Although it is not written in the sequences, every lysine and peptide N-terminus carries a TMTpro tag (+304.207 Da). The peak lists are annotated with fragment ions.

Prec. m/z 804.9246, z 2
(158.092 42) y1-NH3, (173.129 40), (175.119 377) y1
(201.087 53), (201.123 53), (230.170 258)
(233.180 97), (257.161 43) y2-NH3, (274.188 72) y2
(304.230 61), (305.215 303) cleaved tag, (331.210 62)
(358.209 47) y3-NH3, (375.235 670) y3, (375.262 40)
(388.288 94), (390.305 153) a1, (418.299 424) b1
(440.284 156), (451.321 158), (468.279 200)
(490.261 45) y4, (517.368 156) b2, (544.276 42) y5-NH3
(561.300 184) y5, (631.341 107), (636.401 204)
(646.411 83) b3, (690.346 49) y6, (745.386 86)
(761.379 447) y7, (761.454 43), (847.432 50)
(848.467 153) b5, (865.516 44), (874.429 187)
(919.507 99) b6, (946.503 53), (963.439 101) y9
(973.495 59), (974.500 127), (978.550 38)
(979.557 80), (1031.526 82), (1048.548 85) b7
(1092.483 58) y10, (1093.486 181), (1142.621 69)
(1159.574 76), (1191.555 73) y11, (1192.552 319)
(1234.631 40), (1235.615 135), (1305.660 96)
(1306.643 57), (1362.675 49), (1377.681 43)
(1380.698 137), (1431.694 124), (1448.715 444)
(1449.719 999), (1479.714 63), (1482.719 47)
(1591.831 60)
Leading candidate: LVESDAEADTVR
Estimated confidence: 99%
Molecular formula: C61[13C]7H114N16[15N]2O26
Calculated monoisotopic mass: 1607.8327 Da
Mass error: +1.2 ppm
Matched intensity: 41%
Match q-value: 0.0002
Measured neutral mass: 1607.835 Da
Stretches of unproven order: S4-D5

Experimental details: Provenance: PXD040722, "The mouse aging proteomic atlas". Sample species: Mus musculus. The sample: strain: C57BL/6J; genotype: wild type; mixed in run: ages 6, 15, 24 and 30 months. The protease used was trypsin. Measured on Orbitrap Fusion Lumos.